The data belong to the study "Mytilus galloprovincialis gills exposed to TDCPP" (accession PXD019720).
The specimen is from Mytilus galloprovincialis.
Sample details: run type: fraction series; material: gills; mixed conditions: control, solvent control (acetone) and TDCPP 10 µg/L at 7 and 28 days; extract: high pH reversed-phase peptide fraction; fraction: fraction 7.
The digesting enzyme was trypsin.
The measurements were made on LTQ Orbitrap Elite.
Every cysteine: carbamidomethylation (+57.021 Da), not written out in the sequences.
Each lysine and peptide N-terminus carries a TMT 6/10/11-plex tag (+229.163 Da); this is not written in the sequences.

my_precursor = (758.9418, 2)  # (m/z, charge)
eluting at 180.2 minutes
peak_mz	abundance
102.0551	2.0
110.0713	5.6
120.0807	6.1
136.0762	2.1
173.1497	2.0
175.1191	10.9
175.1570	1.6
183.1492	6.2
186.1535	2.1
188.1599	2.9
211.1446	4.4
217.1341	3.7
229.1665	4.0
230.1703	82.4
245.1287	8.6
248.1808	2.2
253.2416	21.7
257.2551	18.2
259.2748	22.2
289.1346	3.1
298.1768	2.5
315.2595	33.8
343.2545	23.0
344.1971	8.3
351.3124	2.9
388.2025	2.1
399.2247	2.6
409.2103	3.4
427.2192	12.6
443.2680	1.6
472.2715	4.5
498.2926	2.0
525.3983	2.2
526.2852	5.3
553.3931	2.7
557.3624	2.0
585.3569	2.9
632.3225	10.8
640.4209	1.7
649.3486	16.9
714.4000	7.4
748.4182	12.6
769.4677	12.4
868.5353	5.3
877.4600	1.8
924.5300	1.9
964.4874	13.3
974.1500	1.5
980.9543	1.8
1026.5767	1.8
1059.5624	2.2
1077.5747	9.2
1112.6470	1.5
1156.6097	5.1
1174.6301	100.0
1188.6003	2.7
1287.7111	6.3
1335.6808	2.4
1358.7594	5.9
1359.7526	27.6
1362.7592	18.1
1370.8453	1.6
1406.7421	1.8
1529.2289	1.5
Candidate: IPLSEVPFVMR
Confidence: 99%
Could also be: none
Theoretical neutral mass: 1515.8686 Da
Intensity explained: 69%
Cleavages seen: 8 of 10
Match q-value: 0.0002
From protein: Cilia- and flagella-associated protein 251 (MGAL_10B054401, A0A8B6G5Z8)
Protein positions: 939-949
Protein's organism: Mytilus galloprovincialis
Precursor neutral mass: 1515.869 Da
Peak annotations: {"y1": 175.1191, "y5": 649.3486, "y6": 748.4182, "y7": 877.4600, "y8": 964.4874, "y9": 1077.5747, "y10": 1174.6301, "b1": 343.2545, "b3": 553.3931, "b4": 640.4209, "b5": 769.4677, "b6": 868.5353, "b8": 1112.6470, "y2-NH3": 289.1346, "y3-NH3": 388.2025, "y5-NH3": 632.3225, "y9-H2O": 1059.5624, "y10-H2O": 1156.6097, "a1": 315.2595, "a3": 525.3983, "PL-CO internal": 183.1492, "PL internal": 211.1446, "PF-CO internal": 217.1341, "PF internal": 245.1287, "PLS internal": 298.1768, "VPF internal": 344.1971, "PLSE internal": 427.2192, "VPFV internal": 443.2680, "PLSEV internal": 526.2852, "imm(E)": 102.0551, "imm(F)": 120.0807, "tag ion": 230.1703}